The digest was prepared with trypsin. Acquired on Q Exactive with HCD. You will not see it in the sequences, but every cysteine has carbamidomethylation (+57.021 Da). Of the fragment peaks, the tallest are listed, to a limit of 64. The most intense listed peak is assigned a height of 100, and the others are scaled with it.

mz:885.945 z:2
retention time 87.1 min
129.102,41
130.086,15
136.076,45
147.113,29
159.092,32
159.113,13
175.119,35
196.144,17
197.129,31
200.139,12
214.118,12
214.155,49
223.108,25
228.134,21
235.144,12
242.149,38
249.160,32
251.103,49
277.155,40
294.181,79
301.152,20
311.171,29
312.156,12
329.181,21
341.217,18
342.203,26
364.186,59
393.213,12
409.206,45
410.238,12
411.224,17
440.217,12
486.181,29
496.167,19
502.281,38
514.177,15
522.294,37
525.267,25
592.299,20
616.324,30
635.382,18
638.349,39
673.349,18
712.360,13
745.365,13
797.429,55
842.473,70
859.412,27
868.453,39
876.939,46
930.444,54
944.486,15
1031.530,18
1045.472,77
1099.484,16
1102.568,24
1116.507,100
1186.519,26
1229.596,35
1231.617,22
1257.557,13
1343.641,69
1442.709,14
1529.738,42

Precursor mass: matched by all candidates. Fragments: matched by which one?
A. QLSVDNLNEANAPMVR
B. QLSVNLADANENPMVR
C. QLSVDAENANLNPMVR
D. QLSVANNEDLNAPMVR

QLSVNLADANENPMVR, option B.

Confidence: 99%
Peak annotations: 175.119 y1, 502.281 y4, 616.324 y5, 745.365 y6, 859.412 y7, 930.444 y8, 1045.472 y9, 1116.507 y10, 1229.596 y11, 1343.641 y12, 1442.709 y13, 1529.738 y14, 242.149 b2, 329.181 b3, 1099.484 y10-NH3, 311.171 b3-H2O, 312.156 b3-NH3, 410.238 b4-H2O, 411.224 b4-NH3, 525.267 b5-NH3, 638.349 b6-NH3, 214.155 a2, 876.939 precursor-H2O++, 200.139 int NL-CO, 214.118 int VN, 228.134 int NL, 301.152 int SVN